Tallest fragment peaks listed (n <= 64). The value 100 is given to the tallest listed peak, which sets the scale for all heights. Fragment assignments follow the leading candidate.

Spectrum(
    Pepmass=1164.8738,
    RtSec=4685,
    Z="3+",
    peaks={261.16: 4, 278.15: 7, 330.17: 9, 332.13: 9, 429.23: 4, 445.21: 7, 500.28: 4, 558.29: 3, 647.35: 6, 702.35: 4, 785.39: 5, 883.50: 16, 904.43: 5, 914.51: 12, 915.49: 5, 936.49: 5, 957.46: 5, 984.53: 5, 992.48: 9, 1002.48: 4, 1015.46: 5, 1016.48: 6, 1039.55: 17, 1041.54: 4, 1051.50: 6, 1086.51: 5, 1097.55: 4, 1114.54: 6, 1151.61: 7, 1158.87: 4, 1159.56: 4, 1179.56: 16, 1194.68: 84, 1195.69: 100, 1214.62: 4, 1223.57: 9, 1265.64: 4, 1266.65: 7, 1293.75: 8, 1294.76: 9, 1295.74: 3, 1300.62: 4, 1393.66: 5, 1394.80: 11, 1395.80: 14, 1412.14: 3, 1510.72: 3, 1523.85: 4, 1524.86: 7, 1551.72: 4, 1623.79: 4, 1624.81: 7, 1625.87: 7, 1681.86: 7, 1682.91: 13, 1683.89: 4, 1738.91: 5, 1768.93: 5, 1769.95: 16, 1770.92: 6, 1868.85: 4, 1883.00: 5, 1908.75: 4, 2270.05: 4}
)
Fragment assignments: 278.15 is y2; 957.46 is y8; 1086.51 is y9; 1223.57 is y10; 1393.66 is y12; 1551.72 is y14; 1868.85 is y17; 904.43 is b7; 1051.50 is b8; 1179.56 is b9; 1510.72 is b12; 1623.79 is b13; 1158.87 is prec-17(3+); 1624.81 is b13+i
Assignment: FRC[+57.0215]PETLFQPSFIGMESAGIHETTYNSIMK as its M+1 isotope
Posterior probability: 85%
Elemental formula: C155H235N39O47S3 | Calculated monoisotopic mass: 3490.6360 Da | Explained intensity: 14% | Backbone bonds with an ion: 11 of 29

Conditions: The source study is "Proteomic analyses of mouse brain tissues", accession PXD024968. The sample was prepared from Mus musculus. Peptides were generated by digestion with trypsin. How were the spectra acquired? On Q Exactive HF, using HCD.